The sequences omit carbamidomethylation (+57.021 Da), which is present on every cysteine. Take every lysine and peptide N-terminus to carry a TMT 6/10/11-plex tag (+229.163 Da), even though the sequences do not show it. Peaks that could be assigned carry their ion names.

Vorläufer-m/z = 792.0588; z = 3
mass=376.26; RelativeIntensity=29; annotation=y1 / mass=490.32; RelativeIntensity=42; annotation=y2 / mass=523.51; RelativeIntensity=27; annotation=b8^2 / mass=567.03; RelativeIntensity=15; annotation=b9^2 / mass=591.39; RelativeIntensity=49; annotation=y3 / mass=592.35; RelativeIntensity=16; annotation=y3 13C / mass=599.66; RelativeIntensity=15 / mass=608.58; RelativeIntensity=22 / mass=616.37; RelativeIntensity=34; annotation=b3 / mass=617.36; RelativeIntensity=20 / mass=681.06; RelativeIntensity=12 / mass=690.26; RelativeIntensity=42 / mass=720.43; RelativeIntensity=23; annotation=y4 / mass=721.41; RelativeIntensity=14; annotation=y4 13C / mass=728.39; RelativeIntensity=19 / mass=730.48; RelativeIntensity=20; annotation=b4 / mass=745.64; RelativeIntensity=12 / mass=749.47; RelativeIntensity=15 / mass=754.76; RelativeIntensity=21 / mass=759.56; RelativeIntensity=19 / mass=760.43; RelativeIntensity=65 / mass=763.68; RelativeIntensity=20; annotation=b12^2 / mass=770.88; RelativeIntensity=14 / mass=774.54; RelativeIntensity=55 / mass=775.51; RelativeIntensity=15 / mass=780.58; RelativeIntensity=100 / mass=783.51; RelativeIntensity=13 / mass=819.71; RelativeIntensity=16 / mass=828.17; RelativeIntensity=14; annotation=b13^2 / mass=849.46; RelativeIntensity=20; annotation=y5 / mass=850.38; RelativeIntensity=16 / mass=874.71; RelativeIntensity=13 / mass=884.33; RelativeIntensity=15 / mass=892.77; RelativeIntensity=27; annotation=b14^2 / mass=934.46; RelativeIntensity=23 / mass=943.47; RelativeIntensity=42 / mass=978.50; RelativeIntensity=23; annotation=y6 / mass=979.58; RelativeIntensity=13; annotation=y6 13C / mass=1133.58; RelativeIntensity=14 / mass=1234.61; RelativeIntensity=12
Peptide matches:
1. CLINSGNGSTYEEETNK	0.99
Mods: only the fixed ones; Chemical formula: C93[13C]8H162N24[15N]2O37S; Monoisotopic mass: 2373.1524 Da; Matched intensity: 39%; Bonds covered: 10 of 16; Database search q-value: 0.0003; Protein: Coiled-coil domain-containing protein 82 (CCDC82, Q8N4S0); Species: Homo sapiens; Precursor neutral mass: 2373.155 Da; Stretches of unproven order: C1-I3, S5-G8, T10-Y11

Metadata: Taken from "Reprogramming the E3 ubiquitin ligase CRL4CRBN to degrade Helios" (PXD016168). Organism of origin: Homo sapiens. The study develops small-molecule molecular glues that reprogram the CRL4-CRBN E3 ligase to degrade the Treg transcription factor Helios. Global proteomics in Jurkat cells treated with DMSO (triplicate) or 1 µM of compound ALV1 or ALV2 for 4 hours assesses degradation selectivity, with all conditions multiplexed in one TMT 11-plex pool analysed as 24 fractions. Sample conditions: run type: fraction series; strain: Jurkat; material: cells; health: T-cell acute lymphoblastic leukemia cell line; time: 4 hours; tmt channels: vehicle (DMSO) x3, ALV1 1 µM, ALV2 1 µM; fraction: 7. Proteolytic enzyme: trypsin. Recorded with CID fragmentation (instrument: Orbitrap Fusion Lumos). Fragment m/z values are accurate only to about 0.5.